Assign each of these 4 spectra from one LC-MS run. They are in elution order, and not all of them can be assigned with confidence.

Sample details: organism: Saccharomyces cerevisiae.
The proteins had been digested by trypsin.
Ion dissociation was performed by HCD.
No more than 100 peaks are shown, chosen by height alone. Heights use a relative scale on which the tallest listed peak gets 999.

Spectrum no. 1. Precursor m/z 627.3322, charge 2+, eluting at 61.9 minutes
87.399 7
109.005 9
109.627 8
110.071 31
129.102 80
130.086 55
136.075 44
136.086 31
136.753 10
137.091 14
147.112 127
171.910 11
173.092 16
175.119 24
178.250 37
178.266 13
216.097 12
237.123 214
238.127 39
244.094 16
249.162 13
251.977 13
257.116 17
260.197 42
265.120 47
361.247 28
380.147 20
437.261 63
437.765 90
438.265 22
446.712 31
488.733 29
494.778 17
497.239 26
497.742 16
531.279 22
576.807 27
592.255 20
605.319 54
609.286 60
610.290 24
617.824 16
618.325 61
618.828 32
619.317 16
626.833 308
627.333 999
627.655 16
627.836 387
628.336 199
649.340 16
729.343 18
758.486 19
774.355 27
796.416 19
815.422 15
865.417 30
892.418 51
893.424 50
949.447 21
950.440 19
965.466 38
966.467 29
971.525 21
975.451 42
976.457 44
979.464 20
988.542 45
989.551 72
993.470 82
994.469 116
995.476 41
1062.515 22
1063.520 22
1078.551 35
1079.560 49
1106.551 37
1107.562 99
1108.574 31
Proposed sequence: TYDDRLQTIK at M+1 [secure, 99%]
Theoretical neutral mass: 1251.6459 Da
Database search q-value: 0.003
Peaks accounted for:
y1 +K 147.112
y2 +I 260.197
y3 +T 361.247
y6 +RLQ 758.486
y7++ +D 437.261
y8 +D 988.542
y8++ 494.778
b2 +TY 265.120
b3 +D 380.147
b7 892.418
b7++ 446.712
b8 +T 993.470
b8++ 497.239
b9 +I 1106.551
y1-H2O 129.102
y1-NH3 130.086
y8-NH3 971.525
b8-H2O 975.451
b8-NH3 976.457
b8-NH3++ 488.733
a2 237.123
a8 965.466
a9 1078.551
precursor-H2O++ 617.824
precursor-NH3++ 618.325
precursor++ 626.833
immonium Y 136.075
a2 isotope 238.127
y7++ isotope 437.765
y7++ 2nd isotope 438.265
b8++ isotope 497.742
precursor-NH3++ isotope 618.828
precursor++ isotope 627.333
precursor++ 2nd isotope 627.836
precursor++ 3rd isotope 628.336
b7 isotope 893.424
a8 isotope 966.467
y8 isotope 989.551
b8 isotope 994.469
b8 2nd isotope 995.476
a9 isotope 1079.560
b9 isotope 1107.562
b9 2nd isotope 1108.574

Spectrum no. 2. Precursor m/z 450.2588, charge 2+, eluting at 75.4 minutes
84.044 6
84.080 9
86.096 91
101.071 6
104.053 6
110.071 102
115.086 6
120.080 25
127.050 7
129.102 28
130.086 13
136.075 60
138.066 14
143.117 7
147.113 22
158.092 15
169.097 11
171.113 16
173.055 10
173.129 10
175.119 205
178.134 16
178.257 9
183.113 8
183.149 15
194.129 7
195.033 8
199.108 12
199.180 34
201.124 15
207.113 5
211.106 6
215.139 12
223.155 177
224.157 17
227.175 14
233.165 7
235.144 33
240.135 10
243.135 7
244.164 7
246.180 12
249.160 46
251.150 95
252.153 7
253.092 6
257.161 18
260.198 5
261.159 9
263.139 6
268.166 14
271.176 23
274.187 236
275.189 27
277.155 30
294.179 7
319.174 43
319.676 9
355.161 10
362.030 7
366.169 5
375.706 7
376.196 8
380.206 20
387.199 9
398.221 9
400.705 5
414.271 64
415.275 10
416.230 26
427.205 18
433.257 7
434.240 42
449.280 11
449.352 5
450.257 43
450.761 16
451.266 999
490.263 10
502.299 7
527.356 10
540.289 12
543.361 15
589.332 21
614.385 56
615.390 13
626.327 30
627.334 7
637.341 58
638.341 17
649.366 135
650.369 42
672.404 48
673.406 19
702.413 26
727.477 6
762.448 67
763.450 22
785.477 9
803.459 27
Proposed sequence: HIFLDVR [probable, 95%]
Theoretical neutral mass: 898.5025 Da
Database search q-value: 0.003
Peaks accounted for:
y1 +R 175.119
y2 +V 274.187
y4 +LD 502.299
y5 +F 649.366
y6 +I 762.448
b2 +HI 251.150
b3 +F 398.221
b5 +LD 626.327
y1-NH3 158.092
y2-NH3 257.161
b3-H2O 380.206
a2 223.155
precursor++ 450.257
int(IF-CO) 233.165
int(IF) 261.159
immonium L/I 86.096
immonium H 110.071
immonium F 120.080
a2 isotope 224.157
b2 isotope 252.153
y2 isotope 275.189
precursor++ isotope 450.761
b5 isotope 627.334
y5 isotope 650.369
y6 isotope 763.450

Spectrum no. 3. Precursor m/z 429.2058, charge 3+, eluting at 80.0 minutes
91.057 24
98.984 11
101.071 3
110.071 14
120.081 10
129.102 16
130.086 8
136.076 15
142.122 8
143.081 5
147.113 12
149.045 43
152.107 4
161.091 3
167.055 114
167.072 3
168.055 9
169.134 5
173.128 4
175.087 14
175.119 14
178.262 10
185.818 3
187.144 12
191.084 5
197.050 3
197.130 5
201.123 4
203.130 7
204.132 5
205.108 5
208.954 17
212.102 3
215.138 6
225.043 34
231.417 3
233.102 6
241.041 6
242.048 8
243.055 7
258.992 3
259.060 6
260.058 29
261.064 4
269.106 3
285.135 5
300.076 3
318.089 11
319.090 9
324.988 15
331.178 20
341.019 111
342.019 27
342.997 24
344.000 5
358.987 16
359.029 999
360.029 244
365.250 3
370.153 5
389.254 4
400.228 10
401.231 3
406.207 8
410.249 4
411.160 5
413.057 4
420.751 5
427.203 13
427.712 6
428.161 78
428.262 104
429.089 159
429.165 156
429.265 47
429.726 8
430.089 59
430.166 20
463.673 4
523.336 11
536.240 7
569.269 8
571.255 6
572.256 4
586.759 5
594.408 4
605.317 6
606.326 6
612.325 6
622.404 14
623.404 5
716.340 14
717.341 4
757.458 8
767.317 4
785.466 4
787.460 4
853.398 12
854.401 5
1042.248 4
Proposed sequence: LTSMHFYGW(ox)K [outside chance, 20%] or ITSMHFYGW(ox)K [outside chance, 20%] or none of these [uncertain, 60%]
Peaks accounted for (best match):
y1 +K 147.113
y3 +GW(ox) 406.207
y4 +Y 569.269
y4++ 285.135
y5 +F 716.340
y6 +H 853.398
y6++ 427.203
y8++ +SM 536.240
y9++ +T 586.759
b2 +LT 215.138
y1-H2O 129.102
y1-NH3 130.086
y2-H2O 331.178
b2-H2O 197.130
a2 187.144
immonium H 110.071
immonium F 120.081
immonium Y 136.076
y5 isotope 717.341
y6 isotope 854.401

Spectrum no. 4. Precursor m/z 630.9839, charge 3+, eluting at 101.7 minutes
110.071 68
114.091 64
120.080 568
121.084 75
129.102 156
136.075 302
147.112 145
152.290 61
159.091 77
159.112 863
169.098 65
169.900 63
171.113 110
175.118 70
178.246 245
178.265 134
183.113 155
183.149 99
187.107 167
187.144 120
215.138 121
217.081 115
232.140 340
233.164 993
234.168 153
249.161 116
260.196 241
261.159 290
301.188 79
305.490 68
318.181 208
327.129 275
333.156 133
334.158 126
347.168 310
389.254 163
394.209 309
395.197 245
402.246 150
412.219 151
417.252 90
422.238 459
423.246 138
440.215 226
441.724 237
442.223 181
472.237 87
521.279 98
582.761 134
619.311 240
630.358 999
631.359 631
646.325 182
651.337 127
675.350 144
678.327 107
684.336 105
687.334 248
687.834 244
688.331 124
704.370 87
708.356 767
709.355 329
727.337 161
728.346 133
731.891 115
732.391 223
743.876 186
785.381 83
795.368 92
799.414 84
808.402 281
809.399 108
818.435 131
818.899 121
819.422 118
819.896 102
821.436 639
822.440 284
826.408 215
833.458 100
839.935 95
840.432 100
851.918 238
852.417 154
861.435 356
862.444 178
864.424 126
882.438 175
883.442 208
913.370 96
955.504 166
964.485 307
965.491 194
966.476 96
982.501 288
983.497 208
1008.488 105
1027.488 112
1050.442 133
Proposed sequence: KLDDFIEFPTYLNM(ox)K at M+1 [secure, 98%]
Theoretical neutral mass: 1888.9281 Da
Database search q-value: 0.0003
Peaks accounted for:
y1 +K 147.112
y4 +LNM(ox) 521.279
y5 +Y 684.336
y6 +T 785.381
y7 +P 882.438
y7++ 441.724
b4 472.237
b5 +F 619.311
b6 +I 732.391
b7 +E 861.435
b8 +F 1008.488
y1-H2O 129.102
y7-CH4SO 818.435
y7-H2O 864.424
immonium F 120.080
immonium Y 136.075
immonium F isotope 121.084
y7++ isotope 442.223
b7 isotope 862.444
y7 isotope 883.442